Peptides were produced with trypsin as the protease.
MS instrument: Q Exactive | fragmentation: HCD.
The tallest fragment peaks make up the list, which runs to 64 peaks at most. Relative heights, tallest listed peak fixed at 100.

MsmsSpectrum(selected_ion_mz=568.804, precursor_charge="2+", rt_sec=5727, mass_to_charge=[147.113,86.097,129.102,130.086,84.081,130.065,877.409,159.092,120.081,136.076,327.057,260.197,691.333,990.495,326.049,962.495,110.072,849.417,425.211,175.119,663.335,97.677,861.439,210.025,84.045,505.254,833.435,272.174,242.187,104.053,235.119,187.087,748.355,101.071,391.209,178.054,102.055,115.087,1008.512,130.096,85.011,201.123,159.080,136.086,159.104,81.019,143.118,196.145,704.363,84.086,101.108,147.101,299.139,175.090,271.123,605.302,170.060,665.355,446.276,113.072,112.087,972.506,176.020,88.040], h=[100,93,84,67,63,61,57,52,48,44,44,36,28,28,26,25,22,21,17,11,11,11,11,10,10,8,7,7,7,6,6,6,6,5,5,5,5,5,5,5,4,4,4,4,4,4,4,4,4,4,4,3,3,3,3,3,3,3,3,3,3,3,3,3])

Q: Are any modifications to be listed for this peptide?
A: No, none to report.

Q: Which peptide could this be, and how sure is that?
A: FSRNWWLK (confidence 95%)

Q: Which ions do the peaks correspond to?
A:
147.113,y(1)
260.197,y(2)
446.276,y(3)
391.209,b(3)
505.254,b(4)
691.333,b(5)
877.409,b(6)
990.495,b(7)
129.102,y(1)-H2O
130.086,y(1)-NH3
242.187,y(2)-H2O
972.506,y(7)-NH3
663.335,a(5)
849.417,a(6)
962.495,a(7)
84.081,imm. K-NH3
86.097,imm. L/I
101.108,imm. K
112.087,imm. R-NH3
120.081,imm. F
159.092,imm. W

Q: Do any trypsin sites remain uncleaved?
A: The number of missed sites is 1: after R3.

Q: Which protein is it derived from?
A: Uncharacterized protein (LtaPh_3658400, A0A640L1K6, Leishmania tarentolae), residues 63 to 70.

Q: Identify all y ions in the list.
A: y1, y2 and y3.